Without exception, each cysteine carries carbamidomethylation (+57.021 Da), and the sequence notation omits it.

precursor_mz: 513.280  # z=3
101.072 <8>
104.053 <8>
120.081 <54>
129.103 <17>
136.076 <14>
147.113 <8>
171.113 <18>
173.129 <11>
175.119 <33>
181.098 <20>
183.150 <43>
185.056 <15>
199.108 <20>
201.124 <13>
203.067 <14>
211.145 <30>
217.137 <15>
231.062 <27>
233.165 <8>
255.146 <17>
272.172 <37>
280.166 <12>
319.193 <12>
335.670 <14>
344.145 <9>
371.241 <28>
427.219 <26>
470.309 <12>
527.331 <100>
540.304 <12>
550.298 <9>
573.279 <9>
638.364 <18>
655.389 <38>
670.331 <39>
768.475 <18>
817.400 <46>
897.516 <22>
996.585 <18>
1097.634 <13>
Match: DDLPTVELQGVVPR
Conf.: almost certain, 99%
Molecular formula: C67H112N18O23
Monoisotopic mass: 1536.8148 Da
Bond coverage: 12 of 13
From protein: Coagulation factor XIII A chain (F13A1, P00488)
Residues: 25-38
Observed mass: 1536.818 Da
Labelled peaks:
mz,ion
527.331,y5
183.150,internal LP-CO
655.389,y6
272.172,y2
175.119,y1
211.145,internal LP
371.241,y3
231.062,b2
427.219,internal DLPT
897.516,y8
199.108,internal PT
181.098,internal PT-H2O
638.364,y6-NH3
768.475,y7
996.585,y9
171.113,internal PT-CO
255.146,y2-NH3
203.067,a2
201.124,internal TV
1097.634,y10
470.309,y4
540.304,internal PTVEL
173.129,internal TV-CO
344.145,b3
101.072,Imm-Q

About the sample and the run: The sample originates from Homo sapiens. Fragmentation | HCD.